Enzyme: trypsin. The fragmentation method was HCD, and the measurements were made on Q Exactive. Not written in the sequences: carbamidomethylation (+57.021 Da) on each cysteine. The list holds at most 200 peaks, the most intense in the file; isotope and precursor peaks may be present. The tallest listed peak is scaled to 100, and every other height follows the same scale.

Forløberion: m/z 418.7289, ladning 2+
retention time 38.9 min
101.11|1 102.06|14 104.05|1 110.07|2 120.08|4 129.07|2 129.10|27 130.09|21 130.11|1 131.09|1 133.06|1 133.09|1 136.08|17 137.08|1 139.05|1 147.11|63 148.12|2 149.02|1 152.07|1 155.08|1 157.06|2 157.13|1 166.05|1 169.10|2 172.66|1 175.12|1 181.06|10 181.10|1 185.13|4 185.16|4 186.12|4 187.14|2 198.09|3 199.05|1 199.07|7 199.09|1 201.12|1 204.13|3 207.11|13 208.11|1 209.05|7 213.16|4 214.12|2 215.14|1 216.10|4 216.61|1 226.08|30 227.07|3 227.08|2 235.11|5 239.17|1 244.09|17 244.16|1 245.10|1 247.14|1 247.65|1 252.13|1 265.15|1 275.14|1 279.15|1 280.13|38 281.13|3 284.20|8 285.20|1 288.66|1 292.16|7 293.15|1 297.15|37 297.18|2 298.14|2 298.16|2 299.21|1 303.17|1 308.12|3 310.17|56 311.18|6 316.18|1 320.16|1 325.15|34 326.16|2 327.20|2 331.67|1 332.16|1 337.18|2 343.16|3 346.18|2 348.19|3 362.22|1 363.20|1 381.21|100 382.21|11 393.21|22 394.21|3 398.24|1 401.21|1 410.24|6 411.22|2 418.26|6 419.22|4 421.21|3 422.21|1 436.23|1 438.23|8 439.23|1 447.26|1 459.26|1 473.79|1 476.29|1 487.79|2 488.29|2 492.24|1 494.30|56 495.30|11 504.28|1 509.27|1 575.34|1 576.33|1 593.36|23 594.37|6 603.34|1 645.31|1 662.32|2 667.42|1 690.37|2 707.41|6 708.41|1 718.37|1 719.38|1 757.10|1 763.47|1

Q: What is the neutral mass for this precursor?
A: M = (m/z − 1.00728) × 2 = 835.443 Da.

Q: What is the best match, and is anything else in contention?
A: ENVLAYK - 0.99

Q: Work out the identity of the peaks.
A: 101.11: imm K | 102.06: a1 | 129.10: y1-18 | 130.09: y1-17 | 130.11: y1-18+i | 131.09: y1-17+i | 136.08: imm Y | 137.08: imm Y+i | 147.11: y1 | 148.12: y1+i | 157.13: internal LA-28 | 185.13: internal LA | 185.16: internal VL-28 | 186.12: internal NV-28 | 207.11: internal AY-28 | 208.11: internal AY-28+i | 213.16: internal VL | 214.12: internal NV | 216.10: a2 | 226.08: b2-18 | 227.07: b2-17 | 227.08: b2-18+i | 235.11: internal AY | 244.09: b2 | 245.10: b2+i | 247.65: y4^2 | 284.20: internal VLA | 285.20: internal VLA+i | 292.16: y2-18 | 293.15: y2-17 | 310.17: y2 | 311.18: y2+i | 325.15: b3-18 | 326.16: b3-18+i | 327.20: internal NVL | 343.16: b3 | 348.19: internal LAY | 363.20: y3-18 | 381.21: y3 | 382.21: y3+i | 398.24: internal NVLA | 438.23: b4-18 | 447.26: internal VLAY | 476.29: y4-18 | 494.30: y4 | 495.30: y4+i | 509.27: b5-18 | 593.36: y5 | 594.37: y5+i | 690.37: y6-17 | 707.41: y6 | 708.41: y6+i

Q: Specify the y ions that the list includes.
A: y1, y2, y3, y4, y5 and y6.

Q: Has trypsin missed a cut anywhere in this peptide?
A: Missed cleavages: none.

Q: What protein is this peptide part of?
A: Ubiquitin carboxyl-terminal hydrolase 46 (USP46, P62068), residues 61 to 67.

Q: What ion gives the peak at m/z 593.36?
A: m/z 593.36, ion y5, the last 5 residues (VLAYK), charge 1+.